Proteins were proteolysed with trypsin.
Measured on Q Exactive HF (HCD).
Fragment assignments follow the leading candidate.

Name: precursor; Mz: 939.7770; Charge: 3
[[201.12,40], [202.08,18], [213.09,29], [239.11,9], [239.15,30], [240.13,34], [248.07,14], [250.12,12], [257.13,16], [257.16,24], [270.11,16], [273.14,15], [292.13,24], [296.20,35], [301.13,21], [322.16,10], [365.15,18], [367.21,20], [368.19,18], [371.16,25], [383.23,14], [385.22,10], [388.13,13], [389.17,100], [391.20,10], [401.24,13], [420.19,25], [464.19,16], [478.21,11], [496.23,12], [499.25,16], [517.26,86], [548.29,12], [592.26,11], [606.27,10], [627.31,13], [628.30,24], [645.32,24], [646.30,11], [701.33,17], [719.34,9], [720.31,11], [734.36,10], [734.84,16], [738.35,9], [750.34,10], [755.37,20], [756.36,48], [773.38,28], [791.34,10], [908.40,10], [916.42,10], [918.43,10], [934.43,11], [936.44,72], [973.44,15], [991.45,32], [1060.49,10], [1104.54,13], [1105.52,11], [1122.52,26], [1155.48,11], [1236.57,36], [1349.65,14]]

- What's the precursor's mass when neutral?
  2816.309 Da = 3 × (m/z − 1.00728).

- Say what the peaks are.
  y4: 389.17
y5 +K: 517.26
y6 +Q: 645.32
y7 +Q: 773.38
y8 +Y: 936.44
y9 +W: 1122.52
y10 +N: 1236.57
y11 +L: 1349.65
b2 +VT: 201.12
b4 +IS: 401.24
b7 +C(cam)SA: 719.34
b9 +SQ: 934.43
b10 +G: 991.45
b11 +I: 1104.54
y4-H2O: 371.16
y5-H2O: 499.25
y6-H2O: 627.31
y6-NH3: 628.30
y7-H2O: 755.37
y7-NH3: 756.36
y8-H2O: 918.43
b3-H2O: 296.20
b4-H2O: 383.23
b7-H2O: 701.33
b9-H2O: 916.42
b10-H2O: 973.44
internal SN: 202.08
internal PD: 213.09
internal SC(cam): 248.07
internal QQ: 257.13
internal QK: 257.16
internal PDG: 270.11
internal YQ: 292.13
internal NW: 301.13
internal SNY: 365.15
internal QQK: 385.22
internal NYL: 391.20
internal YQQ: 420.19
internal NWY: 464.19
internal YQQK: 548.29
internal WYQQ: 606.27

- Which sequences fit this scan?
  VTISC(cam)SASQGISNYLNWYQQKPDGT
Certainty: near certain